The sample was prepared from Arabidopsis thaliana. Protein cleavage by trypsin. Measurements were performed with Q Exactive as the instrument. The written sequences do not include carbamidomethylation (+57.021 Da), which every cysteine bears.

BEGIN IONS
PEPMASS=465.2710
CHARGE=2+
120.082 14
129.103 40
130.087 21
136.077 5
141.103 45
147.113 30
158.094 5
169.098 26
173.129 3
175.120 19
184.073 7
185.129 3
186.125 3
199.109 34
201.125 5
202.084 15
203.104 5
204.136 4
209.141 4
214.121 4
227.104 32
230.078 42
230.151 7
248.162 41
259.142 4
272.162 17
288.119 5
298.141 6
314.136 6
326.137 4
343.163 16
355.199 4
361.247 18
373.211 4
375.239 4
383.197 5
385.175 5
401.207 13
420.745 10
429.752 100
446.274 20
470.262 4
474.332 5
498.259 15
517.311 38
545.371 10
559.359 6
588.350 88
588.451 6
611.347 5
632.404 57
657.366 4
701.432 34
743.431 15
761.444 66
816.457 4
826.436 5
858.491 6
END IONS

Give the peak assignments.
429.752	y8^2
761.444	y7
632.404	y6
141.103	a2
248.162	y2
129.103	y1-H2O
199.109	internal PE-CO
227.104	internal PE
147.113	y1
169.098	b2
130.087	y1-NH3
361.247	y3
272.162	internal SAL
743.431	y7-H2O
498.259	internal PESAL
401.207	internal ESAL
420.745	y8-H2O^2
545.371	y5
230.151	y2-H2O
858.491	y8
314.136	internal PES
298.141	b3
474.332	y4
288.119	internal ESA
385.175	b4
611.347	internal PESALI
185.129	internal AL

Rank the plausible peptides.
APESALITK
Confidence: high
Alternatives: none found

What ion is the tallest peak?
m/z 429.752 corresponds to y8^2, i.e. the last 8 residues (PESALITK), charge 2+.

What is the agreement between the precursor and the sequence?
The calculated value is m/z 465.2687, and the resulting error is +4.8 ppm.

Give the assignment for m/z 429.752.
The signal at m/z 429.752 is annotated y8^2: the last 8 residues (PESALITK), charge 2+.

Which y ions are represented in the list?
y1, y2, y3, y4, y5, y6, y7 and y8.